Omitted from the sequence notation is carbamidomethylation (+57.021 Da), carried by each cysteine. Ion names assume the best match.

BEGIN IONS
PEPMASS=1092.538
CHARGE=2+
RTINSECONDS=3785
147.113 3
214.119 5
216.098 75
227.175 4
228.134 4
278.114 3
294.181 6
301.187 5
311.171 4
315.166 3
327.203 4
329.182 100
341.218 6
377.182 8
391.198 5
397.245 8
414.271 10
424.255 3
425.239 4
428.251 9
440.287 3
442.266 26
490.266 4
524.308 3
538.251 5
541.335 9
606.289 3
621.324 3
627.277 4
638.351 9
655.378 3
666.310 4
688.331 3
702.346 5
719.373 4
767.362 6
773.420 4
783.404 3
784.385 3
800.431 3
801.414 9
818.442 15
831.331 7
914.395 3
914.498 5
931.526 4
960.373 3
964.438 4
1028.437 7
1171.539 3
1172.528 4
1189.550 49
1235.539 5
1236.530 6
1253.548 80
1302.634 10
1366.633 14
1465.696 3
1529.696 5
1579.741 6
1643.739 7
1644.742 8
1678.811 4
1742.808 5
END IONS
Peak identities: y1 = 147.113, y2 = 294.181, y4 = 538.251, y5 = 666.310, y6 = 767.362, y7 = 914.395, y8 = 1028.437, y10 = 1253.548, y10^2 = 627.277, y11 = 1366.633, y12 = 1529.696, y13 = 1643.739, y14 = 1742.808, b2 = 216.098, b3 = 329.182, b4 = 442.266, b5 = 541.335, b6 = 655.378, b7 = 818.442, b8 = 931.526, y8-CH4SO = 964.438, y10-CH4SO = 1189.550, y10-H2O = 1235.539, y10-NH3 = 1236.530, y11-CH4SO = 1302.634, y12-CH4SO = 1465.696, y13-CH4SO = 1579.741, y14-CH4SO = 1678.811, b3-H2O = 311.171, b4-H2O = 424.255, b4-NH3 = 425.239, b5-NH3 = 524.308, b6-NH3 = 638.351, b7-H2O = 800.431, b7-NH3 = 801.414, b8-NH3 = 914.498, a3 = 301.187, a4 = 414.271, internal VN = 214.119, internal LI = 227.175, internal NL = 228.134, internal NY = 278.114, internal IVN = 327.203, internal NLI = 341.218, internal VNY = 377.182, internal NYL = 391.198, internal NLIV = 440.287, internal IVNY = 490.266, y13 isotope = 1644.742
Sequence: TNLIVNYLPQNM(+15.99)TQDEFK (confidence 0.99)
Mods: oxidation on M12 | Elemental formula: C96H150N24O32S | Calculated mass: 2183.0569 Da | Intensity explained: 90% | Cleavages seen: 14 of 17 | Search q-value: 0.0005 | Source protein: ELAV-like protein 3 (Elavl3, Q60900) | Observed mass: 2183.061 Da

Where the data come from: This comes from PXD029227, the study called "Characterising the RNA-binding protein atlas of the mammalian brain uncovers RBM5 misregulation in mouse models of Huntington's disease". The sample derives from Mus musculus. Experimental condition: material: brain hemisphere dissociated cells; genotype: wild type (R6/2 littermate); treatment: UV cross-linked (254 nm); extract: oligo(dT) pull-down of RNA-bound peptides; method: Q Exactive HF, C18 nanoLC, DDA. Digested with trypsin. Fragmentation | HCD.